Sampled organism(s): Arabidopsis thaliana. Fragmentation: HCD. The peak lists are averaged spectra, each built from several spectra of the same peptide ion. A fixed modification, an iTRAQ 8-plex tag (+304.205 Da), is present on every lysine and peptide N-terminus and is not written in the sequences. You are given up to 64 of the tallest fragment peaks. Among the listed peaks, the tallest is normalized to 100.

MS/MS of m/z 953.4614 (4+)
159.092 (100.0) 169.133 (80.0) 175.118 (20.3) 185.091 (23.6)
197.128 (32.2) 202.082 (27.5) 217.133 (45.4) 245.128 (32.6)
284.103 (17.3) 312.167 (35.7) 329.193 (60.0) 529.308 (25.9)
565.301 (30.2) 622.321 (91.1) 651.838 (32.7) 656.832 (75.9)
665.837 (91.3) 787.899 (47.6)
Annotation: 175.118 is y(1) +R, 329.193 is y(3) +GP, 529.308 is y(5) +TV, 565.301 is b(7)++, 622.321 is b(8)++ +N, 665.837 is b(9)++ +S, 787.899 is b(11)++ +PF, 312.167 is y(3)-NH3, 656.832 is b(9)-H2O++, 169.133 is int(PV-CO), 185.091 is int(SP), 197.128 is int(PV), 202.082 is int(NS), 217.133 is int(PF-CO), 245.128 is int(PF), 159.092 is Imm-W
Top hit: YRPASSYNSPFFTTNSGAPVWNNNSSMTVGPR
Probability: 0.60
Not ruled out: other, 0.40